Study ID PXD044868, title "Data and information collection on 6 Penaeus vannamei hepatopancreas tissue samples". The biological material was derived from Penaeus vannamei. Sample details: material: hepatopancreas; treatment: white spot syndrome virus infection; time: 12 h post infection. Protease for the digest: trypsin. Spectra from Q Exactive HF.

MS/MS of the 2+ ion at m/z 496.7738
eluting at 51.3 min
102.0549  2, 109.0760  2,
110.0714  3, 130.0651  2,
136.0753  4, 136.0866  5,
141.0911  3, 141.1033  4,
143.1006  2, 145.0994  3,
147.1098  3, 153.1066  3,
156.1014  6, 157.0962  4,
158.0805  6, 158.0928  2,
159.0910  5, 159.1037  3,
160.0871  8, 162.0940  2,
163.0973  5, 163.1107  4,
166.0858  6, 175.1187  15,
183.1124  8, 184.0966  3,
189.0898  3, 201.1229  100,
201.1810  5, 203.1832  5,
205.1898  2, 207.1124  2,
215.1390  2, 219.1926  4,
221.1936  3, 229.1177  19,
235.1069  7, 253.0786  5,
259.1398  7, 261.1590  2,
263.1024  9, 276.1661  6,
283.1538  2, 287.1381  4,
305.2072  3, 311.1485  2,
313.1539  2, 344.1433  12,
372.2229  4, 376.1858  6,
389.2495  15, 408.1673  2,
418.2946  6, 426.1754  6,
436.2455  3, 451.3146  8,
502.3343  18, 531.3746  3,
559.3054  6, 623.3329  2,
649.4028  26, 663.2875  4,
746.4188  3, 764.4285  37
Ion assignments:
- 175.1187: y1
- 276.1661: y2
- 389.2495: y3
- 502.3343: y4
- 649.4028: y5
- 764.4285: y6
- 229.1177: b2
- 344.1433: b3
- 158.0928: y1-17
- 259.1398: y2-17
- 372.2229: y3-17
- 746.4188: y6-18
- 201.1229: a2
- 215.1390: LT internal
- 235.1069: DF-28 internal
- 261.1590: FL internal
- 263.1024: DF internal
- 376.1858: LDF internal
Suggested sequence: DLDFLLTR 99%
Theoretical neutral mass: 991.5338 Da
Error: -0.8 ppm
Explained intensity: 63%
Bond coverage: 6 of 7
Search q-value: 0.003
Protein: Putative fatty aldehyde dehydrogenase-like (C7M84_006537, A0A423TET4)
Protein's organism: Penaeus vannamei
Observed mass: 991.533 Da
Residues whose order the peaks leave open: D1-L2